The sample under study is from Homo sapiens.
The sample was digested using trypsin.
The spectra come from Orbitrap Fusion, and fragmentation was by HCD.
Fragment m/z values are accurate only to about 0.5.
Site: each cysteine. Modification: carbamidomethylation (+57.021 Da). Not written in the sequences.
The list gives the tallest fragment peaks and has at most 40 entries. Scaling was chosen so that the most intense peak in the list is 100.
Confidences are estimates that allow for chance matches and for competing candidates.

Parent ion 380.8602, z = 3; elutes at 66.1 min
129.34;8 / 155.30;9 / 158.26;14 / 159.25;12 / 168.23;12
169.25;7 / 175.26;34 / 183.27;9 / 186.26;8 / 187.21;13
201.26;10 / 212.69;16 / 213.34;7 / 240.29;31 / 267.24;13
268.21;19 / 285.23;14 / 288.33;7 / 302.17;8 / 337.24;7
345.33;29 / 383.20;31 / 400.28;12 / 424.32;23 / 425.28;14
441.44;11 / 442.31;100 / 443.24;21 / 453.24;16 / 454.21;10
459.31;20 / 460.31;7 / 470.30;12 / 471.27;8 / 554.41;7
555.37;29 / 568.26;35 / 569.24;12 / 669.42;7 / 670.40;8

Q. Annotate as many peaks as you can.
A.
175.26	y1
240.29	a3
268.21	b3
285.23	b6^2+
288.33	y2
345.33	y3
383.20	b4
442.31	y4-NH3
443.24	y4-NH3 isotope
459.31	y4
460.31	y4 isotope
555.37	y5-NH3
669.42	y6-H2O
670.40	y6-NH3

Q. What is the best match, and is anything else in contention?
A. {"[Gln->pyro-Glu]-QGVDADINGLR": "99%"}

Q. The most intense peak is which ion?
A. What appears at m/z 442.31 is y4-NH3, namely the last 4 residues (NGLR), charge 1+ after loss of ammonia.

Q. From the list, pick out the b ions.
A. b3, b4 and b6.

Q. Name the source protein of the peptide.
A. Keratin, type I cytoskeletal 9 (KRT9, P35527), residues 251 to 261.

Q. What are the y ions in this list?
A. y1, y2, y3 and y4.